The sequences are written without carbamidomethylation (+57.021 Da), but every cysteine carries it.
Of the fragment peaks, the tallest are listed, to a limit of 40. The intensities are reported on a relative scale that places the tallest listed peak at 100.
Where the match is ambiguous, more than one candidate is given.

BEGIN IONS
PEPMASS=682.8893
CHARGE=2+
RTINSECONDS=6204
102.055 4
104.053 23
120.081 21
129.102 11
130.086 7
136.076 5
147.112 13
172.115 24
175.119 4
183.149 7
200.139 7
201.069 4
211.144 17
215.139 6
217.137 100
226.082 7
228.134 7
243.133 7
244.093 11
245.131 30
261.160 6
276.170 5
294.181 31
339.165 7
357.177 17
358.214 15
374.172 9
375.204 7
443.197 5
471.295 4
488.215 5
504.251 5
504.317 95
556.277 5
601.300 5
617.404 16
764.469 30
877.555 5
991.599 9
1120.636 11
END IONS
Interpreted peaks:
y1 +K	147.11
y2 +F	294.18
y4 +PL	504.32
y5 +L	617.40
y6 +F	764.47
y7 +I	877.56
y8 +N	991.60
y9 +E	1120.64
b2 +ML	245.13
b3 +E	374.17
b4 +N	488.22
b5 +I	601.30
y1-H2O	129.10
y1-NH3	130.09
y2-H2O	276.17
a2	217.14
internal-LP-CO	183.15
internal-NI-CO	200.14
internal-LP	211.14
internal-LE-CO	215.14
internal-EN-H2O	226.08
internal-NI	228.13
internal-LE	243.13
internal-EN	244.09
internal-IF	261.16
internal-LEN-H2O	339.17
internal-LEN	357.18
internal-FLP	358.21
internal-NIF	375.20
internal-IFLP	471.30
immonium E	102.06
immonium M	104.05
immonium F	120.08
Putative peptide: MLENIFLPLFK, probability 99%
Calculated monoisotopic mass: 1363.7574 Da; Error: +4.9 ppm; Bonds covered: 8 of 10; Protein: AMP deaminase 3 (AMPD3, Q01432); Position in protein: 492-502; Species: Homo sapiens; Order not shown by the fragments: M1-L2, P8-L9

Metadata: Source organism: Homo sapiens. Recorded for this sample: strain: VCaP; material: prostate cancer cell line. Protein cleavage by trypsin. Tandem mass spectra were obtained on Q Exactive Plus by means of HCD fragmentation.